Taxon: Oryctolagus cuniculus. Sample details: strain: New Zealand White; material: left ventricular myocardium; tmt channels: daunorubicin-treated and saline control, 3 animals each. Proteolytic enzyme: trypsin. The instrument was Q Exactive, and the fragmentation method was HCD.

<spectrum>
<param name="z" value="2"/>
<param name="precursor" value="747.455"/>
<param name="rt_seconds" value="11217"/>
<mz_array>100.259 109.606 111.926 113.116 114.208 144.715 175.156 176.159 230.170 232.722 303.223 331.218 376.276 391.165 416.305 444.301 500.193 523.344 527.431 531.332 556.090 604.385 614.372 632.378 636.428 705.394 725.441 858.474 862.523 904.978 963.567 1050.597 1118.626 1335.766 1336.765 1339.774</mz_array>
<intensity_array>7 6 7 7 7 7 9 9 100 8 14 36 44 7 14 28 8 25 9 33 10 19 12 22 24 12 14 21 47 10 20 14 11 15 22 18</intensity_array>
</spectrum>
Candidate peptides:
  [+229.1629]-TLSTPELFK[+229.1629] (confidence 0.99)
Calculated monoisotopic mass: 1492.8907 Da
Share of listed intensity explained: 72%
Cleavages seen: 7 of 8
From protein: Aspartate aminotransferase (GOT1, A0A5F9CJY4)
Protein positions: 339-347
Organism: Oryctolagus cuniculus
Peptide ends: one end was not made by the enzyme
Matched peaks:
- 230.17: whole tag
- 303.22: a1
- 331.22: b1
- 376.28: y1
- 416.31: a2
- 444.30: b2
- 523.34: y2
- 531.33: b3
- 604.39: a4
- 614.37: b4-H2O
- 632.38: b4
- 636.43: y3
- 858.47: b6
- 862.52: y5
- 963.57: y6
- 1050.60: y7
- 1118.63: b8